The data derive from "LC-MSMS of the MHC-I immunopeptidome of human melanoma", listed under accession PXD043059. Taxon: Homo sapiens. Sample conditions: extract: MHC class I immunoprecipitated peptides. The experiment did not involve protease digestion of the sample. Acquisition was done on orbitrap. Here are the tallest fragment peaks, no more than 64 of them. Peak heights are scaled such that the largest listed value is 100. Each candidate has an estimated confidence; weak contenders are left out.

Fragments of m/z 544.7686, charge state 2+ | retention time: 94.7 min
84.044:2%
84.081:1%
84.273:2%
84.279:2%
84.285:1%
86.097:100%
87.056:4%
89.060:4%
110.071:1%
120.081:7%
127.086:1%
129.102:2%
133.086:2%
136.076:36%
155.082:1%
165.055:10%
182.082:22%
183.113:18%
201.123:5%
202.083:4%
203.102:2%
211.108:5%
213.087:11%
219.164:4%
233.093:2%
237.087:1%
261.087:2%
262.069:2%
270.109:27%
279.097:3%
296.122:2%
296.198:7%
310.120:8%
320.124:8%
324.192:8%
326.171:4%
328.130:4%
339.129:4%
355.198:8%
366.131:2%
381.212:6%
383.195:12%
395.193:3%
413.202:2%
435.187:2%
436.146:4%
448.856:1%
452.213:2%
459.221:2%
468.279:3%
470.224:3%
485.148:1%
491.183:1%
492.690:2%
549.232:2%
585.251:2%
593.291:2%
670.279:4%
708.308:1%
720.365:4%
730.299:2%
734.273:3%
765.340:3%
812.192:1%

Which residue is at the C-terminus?
Tyrosine, i.e. Y.

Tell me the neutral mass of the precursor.
1087.523 Da [(m/z − 1.00728) × 2].

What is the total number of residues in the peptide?
10 residues long.

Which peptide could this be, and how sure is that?
(-17.03)-QVIGPDLSNY
Assignment confidence: 0.99

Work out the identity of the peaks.
84.044 a1+, 86.097 imm L/I, 87.056 imm N, 127.086 internal GP-CO, 136.076 imm Y, 155.082 internal GP, 182.082 y1+, 183.113 a2+, 201.123 internal LS, 202.083 internal SN, 211.108 b2+, 213.087 internal PD, 270.109 internal GPD, 279.097 y2-NH3+, 296.122 y2+, 296.198 a3+, 324.192 b3+, 326.171 internal PDL, 366.131 y3-NH3+, 381.212 b4+, 413.202 internal PDLS, 593.291 b6+, 708.308 y6+, 765.340 y7+

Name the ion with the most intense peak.
The ion at m/z 86.097 is imm L/I, corresponding to the immonium ion of leucine or isoleucine.

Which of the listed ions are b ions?
b2, b3, b4 and b6.

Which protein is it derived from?
DCN1-like protein 3 (DCUN1D3, Q8IWE4), residues 251 to 260.